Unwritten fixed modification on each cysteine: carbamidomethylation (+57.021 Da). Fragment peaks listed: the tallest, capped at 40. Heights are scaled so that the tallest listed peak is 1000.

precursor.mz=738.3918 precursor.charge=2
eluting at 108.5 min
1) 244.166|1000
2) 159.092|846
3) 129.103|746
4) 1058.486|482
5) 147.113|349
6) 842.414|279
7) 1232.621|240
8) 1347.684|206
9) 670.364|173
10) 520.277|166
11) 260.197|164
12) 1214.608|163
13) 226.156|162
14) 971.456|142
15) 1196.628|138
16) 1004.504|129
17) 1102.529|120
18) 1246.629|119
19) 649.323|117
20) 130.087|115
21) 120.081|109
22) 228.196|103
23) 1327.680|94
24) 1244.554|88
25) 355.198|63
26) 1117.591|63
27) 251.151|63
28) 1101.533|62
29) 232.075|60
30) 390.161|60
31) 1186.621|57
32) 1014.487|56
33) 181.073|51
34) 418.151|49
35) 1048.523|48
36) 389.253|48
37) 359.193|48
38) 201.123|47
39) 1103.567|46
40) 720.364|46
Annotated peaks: y2 = 244.17, y1-H2O = 129.10, y1 = 147.11, b10 = 1232.62, y11 = 1347.68, y4 = 520.28, b10-H2O = 1214.61, y2-H2O = 226.16, y8 = 1004.50, y10 = 1246.63, y5 = 649.32, y1-NH3 = 130.09, immonium F = 120.08, y3-H2O = 355.20, y9 = 1117.59, b3 = 359.19, b9 = 1103.57
Possible peptides: {"KTEIQNIEFEPK": "99%"}
PTMs: none
Explained intensity: 54%
Cleavages seen: 9 of 11
Neutral mass: 1474.769 Da
Residues the ladder does not order: Q5-I7

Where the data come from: organism=Homo sapiens. Conditions of this sample: strain: HEK293T; material: cells; method: Q Exactive, data-dependent MS/MS. The digest was prepared with trypsin. Fragmentation by HCD.